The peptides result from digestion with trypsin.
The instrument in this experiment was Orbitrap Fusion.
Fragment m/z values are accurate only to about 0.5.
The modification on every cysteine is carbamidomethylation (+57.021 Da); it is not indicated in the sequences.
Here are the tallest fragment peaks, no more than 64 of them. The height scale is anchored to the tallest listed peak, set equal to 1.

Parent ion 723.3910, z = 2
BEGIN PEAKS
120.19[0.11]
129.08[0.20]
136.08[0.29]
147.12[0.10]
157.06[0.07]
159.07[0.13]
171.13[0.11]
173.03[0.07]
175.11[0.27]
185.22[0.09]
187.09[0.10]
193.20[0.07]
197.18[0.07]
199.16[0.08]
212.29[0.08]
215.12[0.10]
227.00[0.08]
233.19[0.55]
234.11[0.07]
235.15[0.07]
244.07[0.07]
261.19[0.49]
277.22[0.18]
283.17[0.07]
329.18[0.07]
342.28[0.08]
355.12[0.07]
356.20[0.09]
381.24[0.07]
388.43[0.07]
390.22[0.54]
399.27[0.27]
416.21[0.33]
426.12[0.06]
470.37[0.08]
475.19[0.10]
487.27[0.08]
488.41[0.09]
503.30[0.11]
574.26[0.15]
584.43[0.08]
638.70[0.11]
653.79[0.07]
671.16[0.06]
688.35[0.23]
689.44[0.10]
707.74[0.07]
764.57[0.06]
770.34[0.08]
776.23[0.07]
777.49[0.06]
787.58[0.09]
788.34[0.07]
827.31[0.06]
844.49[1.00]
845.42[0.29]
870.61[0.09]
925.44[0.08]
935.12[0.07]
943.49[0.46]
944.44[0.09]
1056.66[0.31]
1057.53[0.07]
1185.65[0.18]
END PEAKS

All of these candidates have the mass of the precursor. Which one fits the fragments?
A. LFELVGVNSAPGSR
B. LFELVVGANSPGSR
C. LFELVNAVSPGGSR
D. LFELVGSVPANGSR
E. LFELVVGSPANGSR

It is A, LFELVGVNSAPGSR. b and y ions matched to peaks: 13 for A, 10 for B, 9 for C, 10 for D and 10 for E.

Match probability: 99%
Annotation:
immonium F: 120.19
y1-H2O+: 157.06
y1+: 175.11
a2+: 233.19
b2+: 261.19
b3+: 390.22
y4-NH3+: 399.27
y4+: 416.21
y5-NH3+: 470.37
y5+: 487.27
b4+: 503.30
y6+: 574.26
b5-H2O+ or y12-H2O++: 584.43
y7+: 688.35
y7+ M+1: 689.44
y8-NH3+: 770.34
y8+: 787.58
y9-NH3+: 827.31
y9+: 844.49
y9+ M+1: 845.42
y10-H2O+: 925.44
y10+: 943.49
y10+ M+1: 944.44
y11+: 1056.66
y11+ M+1: 1057.53
y12+: 1185.65